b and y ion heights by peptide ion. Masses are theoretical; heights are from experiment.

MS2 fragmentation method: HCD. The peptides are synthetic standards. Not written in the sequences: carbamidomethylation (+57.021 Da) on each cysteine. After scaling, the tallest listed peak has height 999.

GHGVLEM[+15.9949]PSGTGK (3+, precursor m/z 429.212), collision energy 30
[546.288, 999] [y6]  [593.304, 500] [b6]  [464.262, 280] [b5]  [449.235, 260] [y5]  [273.648, 210] [y6²⁺]  [195.088, 190] [b2]  [351.178, 190] [b4]  [362.203, 160] [y4]
[147.113, 140] [y1]  [204.134, 100] [y2]  [252.109, 100] [b3]  [740.340, 60] [b7]  [305.182, 50] [y3]  [297.156, 30] [b6²⁺]  [232.634, 20] [b5²⁺]  [347.165, 20] [y7²⁺]

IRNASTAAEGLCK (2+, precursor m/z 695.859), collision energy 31
[307.143, 999] [y2]  [1084.575, 869] [b11]  [971.490, 749] [b10]  [914.469, 539] [b9]  [477.249, 410] [y4]  [785.426, 340] [b8]  [147.113, 290] [y1]  [1244.605, 260] [b12]
[714.389, 240] [b7]  [486.249, 150] [b10²⁺]  [420.228, 130] [y3]  [606.292, 130] [y5]  [677.329, 130] [y6]  [1121.526, 120] [y11]  [936.445, 110] [y9]  [270.192, 50] [b2]
[393.217, 50] [b8²⁺]  [542.305, 50] [b5]  [748.366, 50] [y7]  [357.698, 30] [b7²⁺]

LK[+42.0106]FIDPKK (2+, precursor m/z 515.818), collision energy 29
[372.261, 999] [y3]  [747.440, 969] [y6]  [284.197, 859] [b2]  [431.265, 270] [b3]  [459.276, 220] [y7²⁺]  [659.376, 200] [b5]  [600.372, 160] [y5]  [147.113, 130] [y1]
[917.545, 120] [y7]  [487.287, 100] [y4]  [544.349, 60] [b4]  [275.208, 50] [y2]